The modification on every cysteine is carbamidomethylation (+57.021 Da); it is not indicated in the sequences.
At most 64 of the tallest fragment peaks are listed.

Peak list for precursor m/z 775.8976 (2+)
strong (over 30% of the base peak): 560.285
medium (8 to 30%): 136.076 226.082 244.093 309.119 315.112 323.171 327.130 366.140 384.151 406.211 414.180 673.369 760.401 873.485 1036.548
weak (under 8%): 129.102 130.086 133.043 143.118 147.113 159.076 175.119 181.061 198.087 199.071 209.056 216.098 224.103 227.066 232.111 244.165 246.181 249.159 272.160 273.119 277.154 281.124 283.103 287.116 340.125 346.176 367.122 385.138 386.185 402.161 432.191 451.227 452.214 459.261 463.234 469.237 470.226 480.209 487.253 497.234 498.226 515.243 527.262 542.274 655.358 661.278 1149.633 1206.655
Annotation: 560.285 -> y5; 1036.548 -> y9; 760.401 -> y7; 384.151 -> b4-H2O; 315.112 -> int PGC; 873.485 -> y8; 414.180 -> int PGCV; 673.369 -> y6; 226.082 -> b2-H2O; 244.093 -> b2; 327.130 -> b3-H2O; 136.076 -> Y immonium; 406.211 -> y3; 216.098 -> a2; 497.234 -> b5-H2O; 402.161 -> b4; 463.234 -> y4; 277.154 -> int IY; 249.159 -> int IY-CO; 385.138 -> b4-NH3; 272.160 -> int TGI; 1206.655 -> y11; 147.113 -> y1; 273.119 -> int NTG; 159.076 -> int TG; 487.253 -> a5; 246.181 -> y2; 1149.633 -> y10; 130.086 -> y1-NH3; 515.243 -> b5; 129.102 -> y1-H2O; 227.066 -> b2-NH3; 661.278 -> b6-NH3; 133.043 -> C(cam) immonium
Best hit: ENTGIYLSLPGCVK
Probability: 0.99
Alternatives: none found
Modifications: only the fixed ones; Monoisotopic mass: 1549.7810 Da; Share of listed intensity explained: 75%; Backbone bonds with an ion: 12 of 13; Taxon: Spodoptera frugiperda; Stretches of unproven order: E1-N2

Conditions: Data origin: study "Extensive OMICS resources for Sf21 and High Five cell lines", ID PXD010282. Species in the dataset: Spodoptera frugiperda and Trichoplusia ni. Sample details: strain: Sf21; material: cells; extract: tryptic peptides, high pH reversed-phase prefractionated; method: MaxQuant Andromeda peak list, HCD FTMS. Enzymatic digestion was performed using trypsin. Where isotope peaks gave a fragment's charge, it was converted to its singly charged m/z.